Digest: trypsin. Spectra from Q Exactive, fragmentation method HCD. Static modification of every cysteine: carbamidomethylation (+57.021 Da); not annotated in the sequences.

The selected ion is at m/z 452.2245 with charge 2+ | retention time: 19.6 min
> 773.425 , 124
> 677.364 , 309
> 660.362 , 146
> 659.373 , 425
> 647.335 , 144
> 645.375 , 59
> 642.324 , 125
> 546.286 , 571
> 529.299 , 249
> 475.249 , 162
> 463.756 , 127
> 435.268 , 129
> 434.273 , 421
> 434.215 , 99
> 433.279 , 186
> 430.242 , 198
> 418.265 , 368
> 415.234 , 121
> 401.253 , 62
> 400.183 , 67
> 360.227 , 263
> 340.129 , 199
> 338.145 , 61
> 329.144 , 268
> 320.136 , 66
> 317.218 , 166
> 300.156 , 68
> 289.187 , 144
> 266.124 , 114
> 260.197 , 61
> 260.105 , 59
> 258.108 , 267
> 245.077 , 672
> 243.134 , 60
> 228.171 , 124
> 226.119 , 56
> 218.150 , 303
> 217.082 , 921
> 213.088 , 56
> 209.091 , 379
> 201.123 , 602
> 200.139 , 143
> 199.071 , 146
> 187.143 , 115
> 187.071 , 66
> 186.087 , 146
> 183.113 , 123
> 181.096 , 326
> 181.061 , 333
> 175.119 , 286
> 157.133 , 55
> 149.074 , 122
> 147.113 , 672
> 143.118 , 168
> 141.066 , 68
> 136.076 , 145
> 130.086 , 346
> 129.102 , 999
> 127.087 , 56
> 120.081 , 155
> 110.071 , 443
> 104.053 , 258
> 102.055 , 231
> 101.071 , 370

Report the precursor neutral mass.
902.434 Da, from (m/z − 1.00728) × 2.

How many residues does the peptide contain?
9 residues.

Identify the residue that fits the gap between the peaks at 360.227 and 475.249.
Observed difference: 115.022. Matching residue: aspartate (D). Residue mass: 115.027.

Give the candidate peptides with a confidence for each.
DELADAAAK (99%)

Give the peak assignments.
y1 = 147.113; y2 = 218.150; y3 = 289.187; y4 = 360.227; y5 = 475.249; y6 = 546.286; y7 = 659.373; b2 = 245.077; y1-H2O = 129.102; y1-NH3 = 130.086; y2-H2O = 200.139; y2-NH3 = 201.123; a2 = 217.082; internal-ADA = 258.108; internal-LAD = 300.156; internal-ADAA = 329.144; Imm-E = 102.055

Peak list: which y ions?
y1, y2, y3, y4, y5, y6 and y7.